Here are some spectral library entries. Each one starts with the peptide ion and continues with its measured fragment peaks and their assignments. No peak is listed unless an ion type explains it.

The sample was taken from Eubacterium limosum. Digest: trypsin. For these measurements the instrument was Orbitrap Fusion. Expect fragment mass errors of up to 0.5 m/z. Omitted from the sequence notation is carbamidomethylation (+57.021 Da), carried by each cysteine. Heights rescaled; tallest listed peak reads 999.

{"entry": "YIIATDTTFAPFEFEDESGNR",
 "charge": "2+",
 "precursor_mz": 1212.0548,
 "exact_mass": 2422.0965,
 "Mz": [806.42, 861.54, 879.60, 953.51, 981.91, 1008.57, 1017.49, 1026.54, 1079.67, 1080.66, 1097.57, 1176.51, 1326.58, 1327.65, 1397.63, 1398.61, 1544.84, 1545.79, 1599.82, 1645.80, 1862.03, 1863.04],
 "ab": [65, 44, 41, 81, 38, 152, 62, 78, 227, 79, 175, 126, 999, 255, 761, 143, 212, 44, 38, 94, 64, 44],
 "annotation": ["y7", "b8-H2O", "b8", "y8", "y17(2+)", "b9-H2O", "y18(2+)", "b9", "b10-H2O", "b10-H2O M+1", "b10", "b11-H2O", "y11", "y11 M+1", "y12", "y12 M+1", "y13", "y13 M+1", "b14-H2O", "y14", "b16", "b16 M+1"]}
Conf.: 0.99